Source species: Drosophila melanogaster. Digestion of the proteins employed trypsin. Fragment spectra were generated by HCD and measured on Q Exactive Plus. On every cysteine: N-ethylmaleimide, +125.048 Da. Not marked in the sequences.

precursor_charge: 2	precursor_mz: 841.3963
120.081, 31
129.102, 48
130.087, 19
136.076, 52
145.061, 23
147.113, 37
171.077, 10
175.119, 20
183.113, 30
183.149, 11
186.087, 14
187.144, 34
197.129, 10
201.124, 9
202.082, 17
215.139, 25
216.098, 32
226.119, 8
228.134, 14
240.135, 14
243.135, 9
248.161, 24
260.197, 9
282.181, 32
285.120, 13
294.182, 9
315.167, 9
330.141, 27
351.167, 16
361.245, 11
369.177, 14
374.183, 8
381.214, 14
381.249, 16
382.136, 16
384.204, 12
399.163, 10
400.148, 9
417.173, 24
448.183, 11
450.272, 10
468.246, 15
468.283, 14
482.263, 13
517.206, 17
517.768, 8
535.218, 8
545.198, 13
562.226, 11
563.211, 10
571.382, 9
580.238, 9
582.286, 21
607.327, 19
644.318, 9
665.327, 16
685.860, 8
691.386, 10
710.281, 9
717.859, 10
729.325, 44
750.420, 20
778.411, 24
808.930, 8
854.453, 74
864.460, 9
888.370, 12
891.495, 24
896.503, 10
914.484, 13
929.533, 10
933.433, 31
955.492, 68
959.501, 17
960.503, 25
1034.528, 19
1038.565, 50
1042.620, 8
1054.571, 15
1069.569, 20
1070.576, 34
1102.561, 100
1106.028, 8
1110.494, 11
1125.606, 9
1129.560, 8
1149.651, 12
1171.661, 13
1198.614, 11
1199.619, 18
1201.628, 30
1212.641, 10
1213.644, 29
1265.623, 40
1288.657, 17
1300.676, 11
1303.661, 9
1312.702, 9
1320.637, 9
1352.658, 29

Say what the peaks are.
y1 +K at 147.11; y2 +F at 294.18; y3 +S at 381.21; y4 +S at 468.25; y5 +N at 582.29; y6 +M(+15.99) at 729.33; y8 +LL at 955.49; y9 +F at 1102.56; y10 +Y at 1265.62; y11 +S at 1352.66; b2 +SG at 145.06; b3 +A at 216.10; b4 +N at 330.14; b5 +S at 417.17; b6 +Y at 580.24; y1-18 at 129.10; y1-17 at 130.09; y6-64 at 665.33; y7-64 at 778.41; y8-64 at 891.50; y9-64 at 1038.57; y10-64 at 1201.63; y11-64 at 1288.66; b5-18 at 399.16; b5-17 at 400.15; b6-18 at 562.23; b6-17 at 563.21; b7-17 at 710.28; imm(F) at 120.08; imm(Y) at 136.08

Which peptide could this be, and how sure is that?
  SGANSYFLLM(+15.99)NSSFK	confident